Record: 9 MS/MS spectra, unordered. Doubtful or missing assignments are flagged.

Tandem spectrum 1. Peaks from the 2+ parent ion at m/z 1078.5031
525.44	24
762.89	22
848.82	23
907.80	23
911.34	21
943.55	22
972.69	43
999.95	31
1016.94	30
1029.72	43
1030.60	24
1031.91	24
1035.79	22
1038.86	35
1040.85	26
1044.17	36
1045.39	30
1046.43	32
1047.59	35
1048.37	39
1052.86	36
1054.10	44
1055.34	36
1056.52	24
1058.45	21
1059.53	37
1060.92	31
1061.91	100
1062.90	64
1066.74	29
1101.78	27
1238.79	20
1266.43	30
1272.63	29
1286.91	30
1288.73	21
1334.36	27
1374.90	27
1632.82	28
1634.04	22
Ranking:
#1 PISQVEESWQSAEFYNNK, weak
Peak annotations:
525.44	24	b5
762.89	22	?
848.82	23	?
907.80	23	?
911.34	21	?
943.55	22	?
972.69	43	y8
999.95	31	?
1016.94	30	?
1029.72	43	?
1030.60	24	?
1031.91	24	?
1035.79	22	?
1038.86	35	?
1040.85	26	?
1044.17	36	?
1045.39	30	?
1046.43	32	?
1047.59	35	?
1048.37	39	?
1052.86	36	?
1054.10	44	?
1055.34	36	?
1056.52	24	?
1058.45	21	?
1059.53	37	?
1060.92	31	?
1061.91	100	?
1062.90	64	?
1066.74	29	?
1101.78	27	?
1238.79	20	?
1266.43	30	?
1272.63	29	?
1286.91	30	y10
1288.73	21	?
1334.36	27	?
1374.90	27	?
1632.82	28	?
1634.04	22	?

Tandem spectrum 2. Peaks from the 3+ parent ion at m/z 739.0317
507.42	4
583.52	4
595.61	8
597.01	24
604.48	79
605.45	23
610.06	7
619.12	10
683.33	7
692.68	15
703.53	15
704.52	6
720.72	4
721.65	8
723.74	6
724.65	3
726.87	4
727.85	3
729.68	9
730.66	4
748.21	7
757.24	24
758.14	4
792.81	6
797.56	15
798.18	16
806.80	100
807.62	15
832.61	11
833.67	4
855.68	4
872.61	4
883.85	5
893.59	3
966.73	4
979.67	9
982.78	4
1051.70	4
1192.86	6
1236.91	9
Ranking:
#1 GTADSPTTHIALAFEVPGGW(+31.99)R, very weak
Peak annotations:
507.42	4	y4
583.52	4	b12++
595.61	8	?
597.01	24	?
604.48	79	y5
605.45	23	y5 isotope
610.06	7	?
619.12	10	b13++
683.33	7	?
692.68	15	b14++
703.53	15	y6
704.52	6	y6 isotope
720.72	4	?
721.65	8	?
723.74	6	?
724.65	3	?
726.87	4	?
727.85	3	?
729.68	9	?
730.66	4	?
748.21	7	?
757.24	24	b15++
758.14	4	?
792.81	6	?
797.56	15	b16-H2O++
798.18	16	?
806.80	100	b16++
807.62	15	?
832.61	11	y7
833.67	4	y7 isotope
855.68	4	?
872.61	4	?
883.85	5	?
893.59	3	?
966.73	4	?
979.67	9	y8
982.78	4	?
1051.70	4	?
1192.86	6	?
1236.91	9	b13

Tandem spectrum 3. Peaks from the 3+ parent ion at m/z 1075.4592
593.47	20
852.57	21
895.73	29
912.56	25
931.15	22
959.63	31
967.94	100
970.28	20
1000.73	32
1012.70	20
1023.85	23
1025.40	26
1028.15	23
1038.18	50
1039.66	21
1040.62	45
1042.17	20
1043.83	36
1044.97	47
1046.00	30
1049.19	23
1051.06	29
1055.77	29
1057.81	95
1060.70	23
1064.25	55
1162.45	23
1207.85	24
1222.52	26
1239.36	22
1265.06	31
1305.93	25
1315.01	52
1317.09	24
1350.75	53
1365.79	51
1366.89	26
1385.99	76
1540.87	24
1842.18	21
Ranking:
#1 EPEVAAGQMN(+0.98)GKDETTAEGTEEQEVDDTSR, weak
Peak annotations:
593.47	20	y5
852.57	21	?
895.73	29	?
912.56	25	?
931.15	22	?
959.63	31	?
967.94	100	?
970.28	20	?
1000.73	32	?
1012.70	20	?
1023.85	23	?
1025.40	26	?
1028.15	23	?
1038.18	50	?
1039.66	21	?
1040.62	45	?
1042.17	20	?
1043.83	36	?
1044.97	47	?
1046.00	30	?
1049.19	23	?
1051.06	29	?
1055.77	29	?
1057.81	95	?
1060.70	23	?
1064.25	55	?
1162.45	23	?
1207.85	24	?
1222.52	26	?
1239.36	22	?
1265.06	31	?
1305.93	25	?
1315.01	52	y24++
1317.09	24	?
1350.75	53	?
1365.79	51	y12
1366.89	26	y12 isotope
1385.99	76	y26++
1540.87	24	?
1842.18	21	?

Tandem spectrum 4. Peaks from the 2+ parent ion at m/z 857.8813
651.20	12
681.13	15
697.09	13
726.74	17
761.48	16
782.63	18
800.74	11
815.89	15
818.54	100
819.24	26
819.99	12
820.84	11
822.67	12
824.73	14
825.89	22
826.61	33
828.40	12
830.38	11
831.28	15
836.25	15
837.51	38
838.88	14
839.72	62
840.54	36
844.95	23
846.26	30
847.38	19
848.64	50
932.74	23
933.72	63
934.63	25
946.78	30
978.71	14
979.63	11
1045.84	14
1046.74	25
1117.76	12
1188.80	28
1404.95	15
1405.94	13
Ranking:
#1 YM(+15.99)SEAALGDAN(+0.98)EDAIK, weak
Peak annotations:
651.20	12	?
681.13	15	?
697.09	13	?
726.74	17	?
761.48	16	y7
782.63	18	b7
800.74	11	?
815.89	15	?
818.54	100	?
819.24	26	?
819.99	12	?
820.84	11	?
822.67	12	?
824.73	14	?
825.89	22	?
826.61	33	?
828.40	12	?
830.38	11	?
831.28	15	?
836.25	15	?
837.51	38	?
838.88	14	?
839.72	62	b8
840.54	36	b8 isotope
844.95	23	?
846.26	30	?
847.38	19	?
848.64	50	p-H2O++
932.74	23	?
933.72	63	y9
934.63	25	y9 isotope
946.78	30	?
978.71	14	?
979.63	11	?
1045.84	14	?
1046.74	25	y10
1117.76	12	y11
1188.80	28	y12
1404.95	15	y14
1405.94	13	y14 isotope

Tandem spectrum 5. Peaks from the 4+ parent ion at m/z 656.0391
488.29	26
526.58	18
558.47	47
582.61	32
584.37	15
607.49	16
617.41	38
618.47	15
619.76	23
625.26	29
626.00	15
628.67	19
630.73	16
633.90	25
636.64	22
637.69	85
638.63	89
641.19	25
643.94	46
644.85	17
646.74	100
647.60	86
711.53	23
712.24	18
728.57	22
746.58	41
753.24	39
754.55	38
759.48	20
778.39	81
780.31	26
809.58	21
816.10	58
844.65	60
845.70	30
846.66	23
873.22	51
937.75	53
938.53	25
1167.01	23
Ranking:
#1 RGEEEGEEAQGKEEEGEEEEALR at M+2, strong
#2 RGEEEGEEAQ(+0.98)GKEEEGEEEEALR at M+1, very weak
The 1 Da shift has two readings: isotope or deamidation.
Mods: none
Calculated monoisotopic mass: 2618.1216 Da
Peak annotations under the best match:
488.29	26	y4
526.58	18	?
558.47	47	b10++
582.61	32	b16+++
584.37	15	b5-NH3
607.49	16	?
617.41	38	y5
618.47	15	y5 isotope
619.76	23	?
625.26	29	?
626.00	15	?
628.67	19	?
630.73	16	?
633.90	25	?
636.64	22	?
637.69	85	?
638.63	89	?
641.19	25	?
643.94	46	?
644.85	17	?
646.74	100	?
647.60	86	?
711.53	23	b19+++
712.24	18	?
728.57	22	?
746.58	41	y6
753.24	39	y13++
754.55	38	b20+++
759.48	20	?
778.39	81	b21+++
780.31	26	b14++
809.58	21	?
816.10	58	?
844.65	60	b15++
845.70	30	?
846.66	23	?
873.22	51	b16++
937.75	53	b17++
938.53	25	?
1167.01	23	?

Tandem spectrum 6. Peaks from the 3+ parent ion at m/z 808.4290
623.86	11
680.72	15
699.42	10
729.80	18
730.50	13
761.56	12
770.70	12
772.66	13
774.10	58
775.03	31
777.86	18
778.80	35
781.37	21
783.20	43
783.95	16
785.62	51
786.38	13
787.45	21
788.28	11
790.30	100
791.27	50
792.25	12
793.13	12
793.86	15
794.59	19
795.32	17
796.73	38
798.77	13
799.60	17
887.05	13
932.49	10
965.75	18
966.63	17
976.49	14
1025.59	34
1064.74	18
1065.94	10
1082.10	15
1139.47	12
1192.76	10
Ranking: not identified

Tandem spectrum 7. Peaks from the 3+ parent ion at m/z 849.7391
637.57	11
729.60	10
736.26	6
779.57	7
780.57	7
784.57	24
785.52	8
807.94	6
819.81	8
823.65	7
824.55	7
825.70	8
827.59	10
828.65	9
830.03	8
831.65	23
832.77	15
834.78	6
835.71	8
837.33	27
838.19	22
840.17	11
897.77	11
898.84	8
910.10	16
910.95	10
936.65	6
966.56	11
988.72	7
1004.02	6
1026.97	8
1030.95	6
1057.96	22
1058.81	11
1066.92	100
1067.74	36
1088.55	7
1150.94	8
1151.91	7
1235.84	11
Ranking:
#1 VDSIPSEIM(+15.99)TSTNEELFDYIAR at M+1, strong
Mods: oxidation on M9
Calculated monoisotopic mass: 2545.1894 Da
Peak annotations:
637.57	11	y5
729.60	10	y12++
736.26	6	?
779.57	7	?
780.57	7	?
784.57	24	y6
785.52	8	y6 isotope
807.94	6	?
819.81	8	?
823.65	7	b8-H2O
824.55	7	?
825.70	8	b15++
827.59	10	?
828.65	9	?
830.03	8	?
831.65	23	?
832.77	15	?
834.78	6	?
835.71	8	?
837.33	27	?
838.19	22	?
840.17	11	?
897.77	11	y7
898.84	8	y7 isotope
910.10	16	y15++
910.95	10	?
936.65	6	?
966.56	11	?
988.72	7	b9
1004.02	6	?
1026.97	8	?
1030.95	6	?
1057.96	22	?
1058.81	11	?
1066.92	100	y18++
1067.74	36	?
1088.55	7	?
1150.94	8	?
1151.91	7	?
1235.84	11	?

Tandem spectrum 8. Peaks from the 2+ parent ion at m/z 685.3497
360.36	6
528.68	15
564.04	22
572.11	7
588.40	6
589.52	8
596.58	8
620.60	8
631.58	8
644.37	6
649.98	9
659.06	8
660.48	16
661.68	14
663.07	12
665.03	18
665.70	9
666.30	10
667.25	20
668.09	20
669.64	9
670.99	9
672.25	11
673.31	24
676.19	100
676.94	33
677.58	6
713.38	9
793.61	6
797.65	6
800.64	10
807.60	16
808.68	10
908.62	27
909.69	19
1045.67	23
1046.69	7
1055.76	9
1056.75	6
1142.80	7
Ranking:
#1 ELAFTFANDGKR at M+1, very strong
Mods: none
Calculated monoisotopic mass: 1367.6834 Da
Peak annotations:
360.36	6	y3
528.68	15	y9++
564.04	22	y10++
572.11	7	?
588.40	6	?
589.52	8	y5
596.58	8	?
620.60	8	y11++
631.58	8	?
644.37	6	?
649.98	9	?
659.06	8	?
660.48	16	y6
661.68	14	?
663.07	12	?
665.03	18	?
665.70	9	?
666.30	10	?
667.25	20	?
668.09	20	?
669.64	9	?
670.99	9	?
672.25	11	?
673.31	24	?
676.19	100	p-H2O++
676.94	33	?
677.58	6	?
713.38	9	?
793.61	6	?
797.65	6	?
800.64	10	?
807.60	16	y7
808.68	10	y7 isotope
908.62	27	y8
909.69	19	y8 isotope
1045.67	23	?
1046.69	7	?
1055.76	9	y9
1056.75	6	y9 isotope
1142.80	7	?

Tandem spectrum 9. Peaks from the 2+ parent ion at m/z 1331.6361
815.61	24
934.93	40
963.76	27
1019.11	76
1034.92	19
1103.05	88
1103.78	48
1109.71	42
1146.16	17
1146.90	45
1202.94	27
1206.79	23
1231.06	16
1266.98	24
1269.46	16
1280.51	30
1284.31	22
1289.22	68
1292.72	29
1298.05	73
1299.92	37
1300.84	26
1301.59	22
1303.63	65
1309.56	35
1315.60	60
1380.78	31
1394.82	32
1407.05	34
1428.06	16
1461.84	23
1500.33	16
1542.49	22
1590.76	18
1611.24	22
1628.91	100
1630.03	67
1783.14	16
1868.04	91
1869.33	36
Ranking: unknown

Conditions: Sampled organism(s): Selaginella moellendorffii. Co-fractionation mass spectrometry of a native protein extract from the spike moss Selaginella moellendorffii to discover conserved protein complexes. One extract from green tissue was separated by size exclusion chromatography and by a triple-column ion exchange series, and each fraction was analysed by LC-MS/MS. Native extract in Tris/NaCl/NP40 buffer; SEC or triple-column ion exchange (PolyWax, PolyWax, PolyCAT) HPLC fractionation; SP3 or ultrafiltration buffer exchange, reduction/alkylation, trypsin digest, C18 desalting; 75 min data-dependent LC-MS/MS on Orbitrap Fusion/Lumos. For digestion, trypsin was used. Data were collected on Orbitrap Fusion Lumos. Fragment masses are of low resolution, good to about 0.5 m/z.